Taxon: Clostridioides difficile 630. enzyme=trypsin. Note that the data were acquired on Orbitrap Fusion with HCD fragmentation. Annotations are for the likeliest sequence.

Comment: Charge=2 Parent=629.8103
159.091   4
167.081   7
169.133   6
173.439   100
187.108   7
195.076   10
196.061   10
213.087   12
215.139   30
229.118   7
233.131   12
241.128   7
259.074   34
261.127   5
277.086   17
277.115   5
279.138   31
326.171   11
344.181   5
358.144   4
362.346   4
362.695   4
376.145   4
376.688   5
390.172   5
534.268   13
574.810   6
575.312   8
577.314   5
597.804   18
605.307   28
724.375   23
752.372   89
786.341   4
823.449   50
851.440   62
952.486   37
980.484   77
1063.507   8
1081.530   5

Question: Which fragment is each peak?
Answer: [(215.139, "y2-CH4SO"), (229.118, "internal VE"), (241.128, "b2-NH3"), (259.074, "internal EM(ox)-H2O"), (261.127, "y2-H2O"), (277.086, "internal EM(ox)"), (279.138, "y2"), (344.181, "y3-CH4SO"), (376.688, "b6++"), (390.172, "y3-H2O"), (534.268, "b4"), (577.314, "a5"), (605.307, "b5"), (724.375, "a6"), (752.372, "b6"), (823.449, "a7"), (851.440, "b7"), (952.486, "a8"), (980.484, "b8")]

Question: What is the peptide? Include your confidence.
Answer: TRFEAFVEM(ox)L - firm

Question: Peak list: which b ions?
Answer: b4, b5, b6, b7 and b8.

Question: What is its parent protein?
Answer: 2-hydroxyacyl-CoA dehydratase (CD630_17490, Q186V7), residues 374 to 383.

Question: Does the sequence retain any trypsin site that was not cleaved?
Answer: 1 missed, following R2.